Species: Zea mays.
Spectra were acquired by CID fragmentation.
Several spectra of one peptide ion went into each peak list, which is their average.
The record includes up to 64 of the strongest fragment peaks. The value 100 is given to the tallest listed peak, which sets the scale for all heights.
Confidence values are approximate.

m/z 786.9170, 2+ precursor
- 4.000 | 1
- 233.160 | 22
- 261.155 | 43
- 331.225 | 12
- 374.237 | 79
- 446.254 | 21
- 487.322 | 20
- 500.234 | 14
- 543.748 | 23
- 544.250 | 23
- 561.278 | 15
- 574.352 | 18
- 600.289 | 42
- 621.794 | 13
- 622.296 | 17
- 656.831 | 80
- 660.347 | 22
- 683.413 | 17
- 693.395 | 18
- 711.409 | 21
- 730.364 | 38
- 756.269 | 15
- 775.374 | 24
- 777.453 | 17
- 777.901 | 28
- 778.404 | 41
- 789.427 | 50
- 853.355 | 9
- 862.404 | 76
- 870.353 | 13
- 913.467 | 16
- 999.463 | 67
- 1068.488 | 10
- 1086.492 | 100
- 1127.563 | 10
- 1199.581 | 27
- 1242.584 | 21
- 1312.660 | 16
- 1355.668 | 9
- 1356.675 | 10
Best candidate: LFLLSHSDVDDLAK - confident, 99%
Mods: none | Calculated mass: 1571.8195 Da | Backbone bonds with an ion: 12 of 13 | Residues the ladder does not order: A13-K14
Fragment ions:
mz,ion
1086.492,y10
656.831,y12++
374.237,b3
862.404,y8
999.463,y9
261.155,b2
600.289,y11++
778.404,prec-H2O++ isotope
730.364,y13++
777.901,prec-H2O++
1199.581,y11
775.374,y7
544.250,y5-NH3
543.748,y10++
660.347,y6
233.160,a2
711.409,b6
446.254,y4
1242.584,b11
487.322,b4
574.352,b5
693.395,b6-H2O
622.296,b11++ isotope
683.413,a6
1312.660,y12
913.467,b8
561.278,y5
500.234,y9++
621.794,b11++
331.225,y3
1068.488,y10-H2O
1127.563,b10
1356.675,b12 isotope
1355.668,b12